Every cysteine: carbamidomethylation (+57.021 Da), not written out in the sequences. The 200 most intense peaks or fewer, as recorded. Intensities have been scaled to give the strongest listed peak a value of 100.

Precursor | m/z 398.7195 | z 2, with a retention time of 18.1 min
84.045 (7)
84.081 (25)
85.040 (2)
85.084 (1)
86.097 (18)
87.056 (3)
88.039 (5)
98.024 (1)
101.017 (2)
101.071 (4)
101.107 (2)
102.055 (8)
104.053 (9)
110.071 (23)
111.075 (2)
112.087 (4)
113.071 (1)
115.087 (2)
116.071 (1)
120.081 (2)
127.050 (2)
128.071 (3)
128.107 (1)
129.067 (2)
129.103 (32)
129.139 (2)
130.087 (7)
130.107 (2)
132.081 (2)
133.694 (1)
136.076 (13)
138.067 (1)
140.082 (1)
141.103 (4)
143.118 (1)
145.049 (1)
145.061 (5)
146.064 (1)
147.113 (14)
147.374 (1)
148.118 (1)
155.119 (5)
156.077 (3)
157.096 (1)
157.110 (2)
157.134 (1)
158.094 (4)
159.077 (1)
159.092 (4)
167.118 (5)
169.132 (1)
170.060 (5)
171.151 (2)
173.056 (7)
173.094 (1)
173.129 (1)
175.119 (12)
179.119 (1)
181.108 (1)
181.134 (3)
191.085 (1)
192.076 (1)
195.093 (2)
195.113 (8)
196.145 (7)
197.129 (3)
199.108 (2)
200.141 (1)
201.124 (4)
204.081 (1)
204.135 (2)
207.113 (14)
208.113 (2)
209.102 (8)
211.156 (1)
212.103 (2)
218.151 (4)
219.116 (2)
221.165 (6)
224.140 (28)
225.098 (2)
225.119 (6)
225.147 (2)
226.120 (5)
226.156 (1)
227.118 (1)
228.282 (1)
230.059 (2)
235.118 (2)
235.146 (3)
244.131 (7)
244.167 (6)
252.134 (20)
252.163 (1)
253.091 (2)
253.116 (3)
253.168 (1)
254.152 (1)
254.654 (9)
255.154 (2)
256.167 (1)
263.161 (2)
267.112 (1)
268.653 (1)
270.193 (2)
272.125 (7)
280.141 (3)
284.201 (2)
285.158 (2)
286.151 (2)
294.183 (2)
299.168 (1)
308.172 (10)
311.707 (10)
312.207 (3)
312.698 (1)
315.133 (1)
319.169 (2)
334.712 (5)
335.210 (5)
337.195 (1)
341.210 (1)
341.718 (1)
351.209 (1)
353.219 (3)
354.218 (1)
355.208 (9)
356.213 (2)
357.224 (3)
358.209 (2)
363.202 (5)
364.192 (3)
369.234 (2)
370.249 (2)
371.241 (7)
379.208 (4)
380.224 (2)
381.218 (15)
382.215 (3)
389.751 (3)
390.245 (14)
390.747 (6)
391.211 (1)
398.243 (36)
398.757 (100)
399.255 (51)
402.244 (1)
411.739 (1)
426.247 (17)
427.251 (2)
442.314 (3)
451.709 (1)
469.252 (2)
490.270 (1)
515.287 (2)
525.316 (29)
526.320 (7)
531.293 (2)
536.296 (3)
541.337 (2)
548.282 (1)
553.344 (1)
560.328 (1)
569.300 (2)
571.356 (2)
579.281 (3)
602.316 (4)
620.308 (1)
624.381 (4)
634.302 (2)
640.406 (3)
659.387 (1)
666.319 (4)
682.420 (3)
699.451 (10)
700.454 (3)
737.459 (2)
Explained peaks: y1 = 147.113 | y2 = 218.151 | y3 = 355.208 | y4 = 426.247 | y5 = 525.316 | y5²⁺ = 263.161 | y6 = 624.381 | y6²⁺ = 312.698 | y7²⁺ = 341.210 | b2 = 173.056 | b3 = 272.125 | y1-H2O = 129.103 | y1-NH3 = 130.087 | y2-H2O = 200.141 | y2-NH3 = 201.124 | a1 = 88.039 | a2 = 145.061 | a3 = 244.131 | int(GVV) = 256.167 | int(AHA) = 280.141 | int(VAH) = 308.172 | int(VAHA) = 379.208 | imm K-NH3 = 84.081 | imm K = 101.107 | imm H = 110.071 | imm K-NH3 M+1 = 85.084 | imm H M+1 = 111.075 | y1-H2O M+1 = 130.107 | a2 M+1 = 146.064 | y1 M+1 = 148.118 | y3 M+1 = 356.213 | y4 M+1 = 427.251 | y5 M+1 = 526.320
Possible identities:
1. DGVVAHAK	99%
Chemical formula: C34H57N11O11; Error: +0.7 ppm; Backbone bonds with an ion: 7 of 7; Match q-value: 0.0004; Protein match: 3-hydroxyisobutyrate dehydrogenase (Hibadh, B3GQU6); Protein's organism: Bombyx mori; Observed mass: 795.424 Da; Residues the ladder does not order: none

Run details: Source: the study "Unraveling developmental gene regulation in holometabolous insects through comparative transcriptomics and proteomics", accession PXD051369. The sample originates from Bombyx mori. The sample: material: whole animal; time: pupa, day 3 post-pupation; stage: pupa. enzyme=trypsin. Tandem mass spectra were obtained on Orbitrap Exploris 480 by means of HCD fragmentation.